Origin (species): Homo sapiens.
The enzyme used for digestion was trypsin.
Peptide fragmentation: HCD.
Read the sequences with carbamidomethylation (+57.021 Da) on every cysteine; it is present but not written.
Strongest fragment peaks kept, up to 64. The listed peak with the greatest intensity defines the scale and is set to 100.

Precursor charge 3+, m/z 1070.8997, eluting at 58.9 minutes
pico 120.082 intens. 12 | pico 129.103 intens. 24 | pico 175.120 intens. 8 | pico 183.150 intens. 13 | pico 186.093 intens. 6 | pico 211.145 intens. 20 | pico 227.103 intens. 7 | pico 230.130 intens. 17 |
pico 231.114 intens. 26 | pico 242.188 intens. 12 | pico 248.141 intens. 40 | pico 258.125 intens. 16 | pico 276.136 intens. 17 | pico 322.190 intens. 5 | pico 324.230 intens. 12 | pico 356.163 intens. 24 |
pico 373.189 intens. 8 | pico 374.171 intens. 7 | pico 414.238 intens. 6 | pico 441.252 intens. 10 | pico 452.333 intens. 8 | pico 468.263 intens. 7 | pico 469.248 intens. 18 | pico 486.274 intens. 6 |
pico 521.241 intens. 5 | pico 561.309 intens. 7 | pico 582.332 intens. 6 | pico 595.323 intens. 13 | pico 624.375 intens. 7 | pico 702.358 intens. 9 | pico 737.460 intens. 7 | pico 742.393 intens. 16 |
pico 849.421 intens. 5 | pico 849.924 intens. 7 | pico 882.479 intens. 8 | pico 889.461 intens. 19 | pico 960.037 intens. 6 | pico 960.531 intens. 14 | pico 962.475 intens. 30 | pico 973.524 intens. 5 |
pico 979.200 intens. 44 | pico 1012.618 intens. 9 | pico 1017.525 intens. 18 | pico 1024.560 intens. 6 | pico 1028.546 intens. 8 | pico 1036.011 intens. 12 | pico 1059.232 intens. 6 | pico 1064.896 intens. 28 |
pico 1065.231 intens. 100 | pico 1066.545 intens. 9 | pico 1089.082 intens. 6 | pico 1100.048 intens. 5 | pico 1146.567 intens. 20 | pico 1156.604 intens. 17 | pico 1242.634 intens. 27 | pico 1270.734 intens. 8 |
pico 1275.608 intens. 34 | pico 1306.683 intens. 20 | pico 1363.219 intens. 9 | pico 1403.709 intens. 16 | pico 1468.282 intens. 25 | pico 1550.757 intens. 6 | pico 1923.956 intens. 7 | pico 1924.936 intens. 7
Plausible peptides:
  QFPLLKGDIKFPEFFKEEQFFSSVFR	secure
PTMs: none
Molecular formula: C157H224N34O39
Theoretical neutral mass: 3209.6590 Da
Species: Homo sapiens
Precursor neutral mass: 3209.677 Da
Order not shown by the fragments: Q1-F2, G7-D8, P12-E13, S22-V24
Peak assignments: 175.120 = y1, 322.190 = y2, 595.323 = y5, 742.393 = y6, 889.461 = y7, 1017.525 = y8, 1146.567 = y9, 1275.608 = y10, 1403.709 = y11, 702.358 = y11 2+, 1550.757 = y12, 849.421 = y13 2+, 1923.956 = y15, 962.475 = y15 2+, 1036.011 = y16 2+, 1100.048 = y17 2+, 1156.604 = y18 2+, 1242.634 = y20 2+, 1306.683 = y21 2+, 1363.219 = y22 2+, 1468.282 = y24 2+, 276.136 = b2, 373.189 = b3, 486.274 = b4, 258.125 = b2-H2O, 356.163 = b3-NH3, 468.263 = b4-H2O, 469.248 = b4-NH3, 582.332 = b5-NH3, 882.479 = b8-NH3, 441.252 = b8-H2O 2+, 1270.734 = b11-NH3, 960.037 = b16-NH3 2+, 1024.560 = b17-NH3 2+, 1089.082 = b18-NH3 2+, 248.141 = a2, 1064.896 = precursor-H2O 3+, 1065.231 = precursor-NH3 3+, 183.150 = int. PL-CO, 211.145 = int. PL, 227.103 = int. PE, 242.188 = int. LK, 324.230 = int. PLL, 374.171 = int. FPE, 414.238 = int. LKGD, 521.241 = int. FPEF, 624.375 = int. PLLKGD, 120.082 = imm F, 849.924 = y13 2+ M+1